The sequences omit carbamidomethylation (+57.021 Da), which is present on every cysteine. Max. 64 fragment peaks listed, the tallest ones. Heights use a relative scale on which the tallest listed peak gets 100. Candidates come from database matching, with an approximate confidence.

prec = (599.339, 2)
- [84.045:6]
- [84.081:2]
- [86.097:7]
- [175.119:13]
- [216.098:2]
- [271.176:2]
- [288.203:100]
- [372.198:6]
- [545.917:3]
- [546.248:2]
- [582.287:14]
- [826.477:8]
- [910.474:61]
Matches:
1. SQRPVNLDLR [strong]
Modifications: none
Elemental formula: C50H88N18O16
Calculated monoisotopic mass: 1196.6626 Da
Backbone bonds with an ion: 4 of 9
Organism: Pseudomonas putida
Residues the ladder does not order: S1-Q2, P4-D8
Ions assigned:
m/z 84.045: Q-NH3 immonium
m/z 86.097: L/I immonium
m/z 175.119: y1
m/z 216.098: b2
m/z 271.176: y2-NH3
m/z 288.203: y2
m/z 372.198: b3
m/z 826.477: y7
m/z 910.474: b8

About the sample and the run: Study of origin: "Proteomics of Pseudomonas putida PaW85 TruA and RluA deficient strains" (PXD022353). The sample was prepared from Pseudomonas putida KT2440. Conditions of this sample: strain: PaW85 (KT2440 isogenic); material: whole cells; genotype: truA deletion; medium: M9 glucose + casamino acids; time: mid-log phase. The peptides result from digestion with trypsin. The data come from LTQ Orbitrap XL.